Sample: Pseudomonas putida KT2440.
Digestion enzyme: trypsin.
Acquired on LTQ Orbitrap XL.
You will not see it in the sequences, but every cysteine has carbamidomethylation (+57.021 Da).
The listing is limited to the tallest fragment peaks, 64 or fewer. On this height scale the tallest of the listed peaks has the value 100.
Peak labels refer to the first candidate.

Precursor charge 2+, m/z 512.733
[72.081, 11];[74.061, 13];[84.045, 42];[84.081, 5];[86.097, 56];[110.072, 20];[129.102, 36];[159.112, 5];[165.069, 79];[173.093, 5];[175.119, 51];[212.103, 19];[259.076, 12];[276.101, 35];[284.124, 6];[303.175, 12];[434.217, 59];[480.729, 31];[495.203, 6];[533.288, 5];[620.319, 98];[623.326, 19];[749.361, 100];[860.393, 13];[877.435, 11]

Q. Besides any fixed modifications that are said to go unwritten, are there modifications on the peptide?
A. Yes: oxidation on M1.

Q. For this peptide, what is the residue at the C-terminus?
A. R, arginine.

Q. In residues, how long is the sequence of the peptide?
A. 8 residues.

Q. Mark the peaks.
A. imm V 72.081, imm E-H2O 84.045, y1 175.119, b2-CH4SO 212.103, b2-NH3 259.076, b2 276.101, y2 303.175, y3 434.217, p-CH4SO(2+) 480.729, y4 533.288, y5 620.319, y6 749.361, y7-NH3 860.393

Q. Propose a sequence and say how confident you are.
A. M[+15.9949]QESVMQR
Estimated probability: 0.99